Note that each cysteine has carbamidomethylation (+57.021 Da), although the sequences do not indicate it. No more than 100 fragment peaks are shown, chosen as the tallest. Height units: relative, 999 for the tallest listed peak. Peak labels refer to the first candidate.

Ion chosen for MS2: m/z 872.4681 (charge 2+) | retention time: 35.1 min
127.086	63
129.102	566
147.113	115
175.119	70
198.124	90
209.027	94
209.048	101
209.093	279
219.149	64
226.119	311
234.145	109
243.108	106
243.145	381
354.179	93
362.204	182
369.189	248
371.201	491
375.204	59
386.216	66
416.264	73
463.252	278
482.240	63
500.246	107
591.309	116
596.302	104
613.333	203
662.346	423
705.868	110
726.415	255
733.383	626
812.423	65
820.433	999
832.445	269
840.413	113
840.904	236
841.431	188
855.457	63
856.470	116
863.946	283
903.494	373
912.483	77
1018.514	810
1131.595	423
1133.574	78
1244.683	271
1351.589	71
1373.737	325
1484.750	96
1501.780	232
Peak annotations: 129.102 y(1)-H2O; 147.113 y(1); 226.119 b(2)-NH3; 234.145 y(2); 243.145 b(2); 354.179 b(3)-NH3; 362.204 y(4); 371.201 b(3); 463.252 y(5); 482.240 b(4)-H2O; 500.246 b(4); 591.309 y(6); 596.302 b(5)-NH3; 613.333 b(5); 662.346 y(7); 726.415 b(6); 733.383 y(8); 832.445 y(9); 841.431 b(7); 863.946 prec-NH3 2+; 903.494 y(10); 912.483 b(8); 1018.514 y(11); 1131.595 y(12); 1244.683 y(13); 1373.737 y(14); 1484.750 y(15)-NH3; 1501.780 y(15)
Call: NKQELIDAVAAQTGASK (confidence 99%)
Formula: C73H126N22O27
Monoisotopic mass: 1742.9163 Da
Mass error: +3.1 ppm
Explained intensity: 71%
Bond coverage: 14 of 16
From protein: Bacterial DNA-binding family protein (hupB, A0A081V8L5)
Order not shown by the fragments: N1-K2, G14-A15

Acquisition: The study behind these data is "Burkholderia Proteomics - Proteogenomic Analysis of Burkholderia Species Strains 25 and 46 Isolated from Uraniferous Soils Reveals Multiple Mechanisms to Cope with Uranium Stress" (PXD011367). Sample source (organism): Burkholderia sp. H5.7(2011). Conditions of this sample: strain: SRS-46; genome: SAMN08567954; material: cells; treatment: uranyl nitrate; dose: 1000 µM uranium; time: 1 day; medium: 4 M medium with 0.04% yeast extract. The digest was prepared with trypsin. Data acquired on Q Exactive.